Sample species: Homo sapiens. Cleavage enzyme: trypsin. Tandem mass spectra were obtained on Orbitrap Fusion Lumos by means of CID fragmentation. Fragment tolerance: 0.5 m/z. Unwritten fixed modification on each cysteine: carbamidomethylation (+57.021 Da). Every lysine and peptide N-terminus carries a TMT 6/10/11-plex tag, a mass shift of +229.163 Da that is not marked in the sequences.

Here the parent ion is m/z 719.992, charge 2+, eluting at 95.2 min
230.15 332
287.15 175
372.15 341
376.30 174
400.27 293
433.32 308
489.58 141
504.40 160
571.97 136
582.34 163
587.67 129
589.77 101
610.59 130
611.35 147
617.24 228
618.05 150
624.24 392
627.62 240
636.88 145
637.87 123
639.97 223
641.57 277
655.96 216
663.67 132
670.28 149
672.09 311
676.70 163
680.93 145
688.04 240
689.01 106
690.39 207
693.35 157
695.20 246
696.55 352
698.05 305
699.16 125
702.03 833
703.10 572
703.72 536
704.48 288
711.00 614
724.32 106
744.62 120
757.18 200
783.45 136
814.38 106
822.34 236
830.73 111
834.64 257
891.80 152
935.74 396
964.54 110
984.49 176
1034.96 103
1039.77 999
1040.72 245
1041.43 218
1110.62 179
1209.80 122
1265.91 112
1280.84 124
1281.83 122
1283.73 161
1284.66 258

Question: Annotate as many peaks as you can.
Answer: 376.30 [y1 +K]; 433.32 [y2 +G]; 504.40 [y3 +A]; 617.24 [y4 +L]; 1039.77 [y8]; 287.15 [b1 +G]; 400.27 [b2 +L]; 610.59 [b4 +PL]; 935.74 [b7 +IVL]; 372.15 [a2]; 582.34 [a4]; 711.00 [prec-18^2+]; 1040.72 [y8 13C]

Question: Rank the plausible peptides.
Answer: GLPLIVLAGK, firm, 99%

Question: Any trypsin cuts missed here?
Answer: No, none.

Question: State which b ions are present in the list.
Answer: b1, b2, b4 and b7.

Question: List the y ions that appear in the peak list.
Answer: y1, y2, y3, y4 and y8.

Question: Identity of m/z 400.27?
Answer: The ion b2 accounts for m/z 400.27: the first 2 residues (GL), charge 1+.